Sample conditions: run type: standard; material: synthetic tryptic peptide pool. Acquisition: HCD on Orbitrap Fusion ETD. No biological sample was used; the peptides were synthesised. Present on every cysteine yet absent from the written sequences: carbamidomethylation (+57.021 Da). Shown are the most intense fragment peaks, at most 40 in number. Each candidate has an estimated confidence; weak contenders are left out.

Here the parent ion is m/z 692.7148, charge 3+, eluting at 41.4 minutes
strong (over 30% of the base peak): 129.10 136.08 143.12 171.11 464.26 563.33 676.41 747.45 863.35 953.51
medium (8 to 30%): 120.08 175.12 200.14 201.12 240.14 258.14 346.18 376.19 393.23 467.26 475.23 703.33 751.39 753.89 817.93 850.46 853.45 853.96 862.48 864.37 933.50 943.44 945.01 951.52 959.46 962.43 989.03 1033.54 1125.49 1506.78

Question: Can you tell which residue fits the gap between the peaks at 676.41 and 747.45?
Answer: The step is 71.04; alanine (A) has residue mass 71.04 and matches it.

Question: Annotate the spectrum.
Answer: 175.12: y1 +R | 393.23: y3 +FA | 464.26: y4 +A | 563.33: y5 +V | 676.41: y6 +I | 747.45: y7 +A | 862.48: y8 +D | 1033.54: y10 +GN | 1506.78: y15 | 753.89: y15²⁺ | 817.93: y16²⁺ +K | 853.45: y17²⁺ +A | 953.51: y19²⁺ +SL | 989.03: y20²⁺ +A | 171.11: b2 +VA | 258.14: b3 +S | 951.52: b20²⁺ | 945.01: y19-NH3²⁺ | 240.14: b3-H2O | 143.12: a2 | 200.14: AK internal | 201.12: SL internal | 120.08: imm F | 853.96: y17²⁺ 13C

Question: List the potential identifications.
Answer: VASLAKPGTFAGNDAIVAFAR - 99%

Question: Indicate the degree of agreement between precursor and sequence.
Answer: Error in ppm: +3.0 (calculated m/z 692.7127).

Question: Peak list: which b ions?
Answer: b2, b3 and b20.

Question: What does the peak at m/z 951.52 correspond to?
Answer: At m/z 951.52: b20²⁺, corresponding to the first 20 residues (VASLAKPGTFAGNDAIVAFA), charge 2+.

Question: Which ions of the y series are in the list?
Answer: y1, y3, y4, y5, y6, y7, y8, y10, y15, y16, y17, y19 and y20.